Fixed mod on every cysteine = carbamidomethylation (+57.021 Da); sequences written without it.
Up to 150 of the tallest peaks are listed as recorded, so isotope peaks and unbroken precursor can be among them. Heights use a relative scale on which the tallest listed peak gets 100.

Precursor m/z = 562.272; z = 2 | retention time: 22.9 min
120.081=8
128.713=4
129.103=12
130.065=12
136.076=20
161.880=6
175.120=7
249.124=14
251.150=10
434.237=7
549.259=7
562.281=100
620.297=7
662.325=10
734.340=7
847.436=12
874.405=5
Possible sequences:
  EFLNADTASR (secure)
Mods: none | Elemental formula: C47H74N14O18 | Calculated monoisotopic mass: 1122.5306 Da | Backbone bonds with an ion: 6 of 9 | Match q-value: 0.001 | Neutral mass: 1122.529 Da | Stretches of unproven order: E1-F2, T7-S9
Matched peaks: y1 175.120; y4 434.237; y5 549.259; y6 620.297; y7 734.340; y8 847.436; a2 249.124; immonium F 120.081

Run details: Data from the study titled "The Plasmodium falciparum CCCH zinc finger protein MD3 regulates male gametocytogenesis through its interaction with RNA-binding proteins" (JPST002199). BioID proximity labelling in gametocytes, streptavidin enrichment of biotinylated proteins, then LC-MS/MS proteomics. Conditions of this sample: organism: Plasmodium falciparum. Digestion protease: trypsin. Fragmentation was carried out by HCD.